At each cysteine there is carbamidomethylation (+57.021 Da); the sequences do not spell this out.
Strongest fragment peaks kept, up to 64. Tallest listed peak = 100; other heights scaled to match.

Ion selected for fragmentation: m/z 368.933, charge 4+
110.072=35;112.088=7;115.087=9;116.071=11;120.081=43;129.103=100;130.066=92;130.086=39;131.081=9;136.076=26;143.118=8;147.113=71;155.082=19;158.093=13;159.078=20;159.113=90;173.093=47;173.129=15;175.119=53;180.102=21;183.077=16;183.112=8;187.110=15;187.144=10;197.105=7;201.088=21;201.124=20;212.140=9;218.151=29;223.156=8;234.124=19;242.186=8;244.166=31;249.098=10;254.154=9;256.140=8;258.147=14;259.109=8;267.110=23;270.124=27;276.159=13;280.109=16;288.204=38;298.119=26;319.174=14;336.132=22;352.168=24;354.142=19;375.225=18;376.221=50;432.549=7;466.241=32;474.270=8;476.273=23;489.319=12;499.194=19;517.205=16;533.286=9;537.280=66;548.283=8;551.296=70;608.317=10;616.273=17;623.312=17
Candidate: LKMPDM[Oxidation]HVNM[Oxidation]PK (confidence 0.45); alternatively LKM[Oxidation]PDMHVNM[Oxidation]PK (confidence 0.25); alternatively LKM[Oxidation]PDM[Oxidation]HVNMPK (confidence 0.20)
The fragments leave the site open.
Species: Homo sapiens
Observed mass: 1471.703 Da
Annotation (best match):
129.103 y1-H2O+
147.113 y1+
130.086 y1-NH3+
110.072 immonium H
244.166 y2+
616.273 y10++
242.186 b2+

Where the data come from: The origin of the sample is Homo sapiens. Experimental condition: material: integrin adhesion complexes from keratinocytes; time: 72 h culture; extract: DTBP-crosslinked integrin adhesion complex isolation, in-gel trypsin digestion. The protein sample was treated with trypsin for digestion. Instrument for these spectra: Q Exactive HF.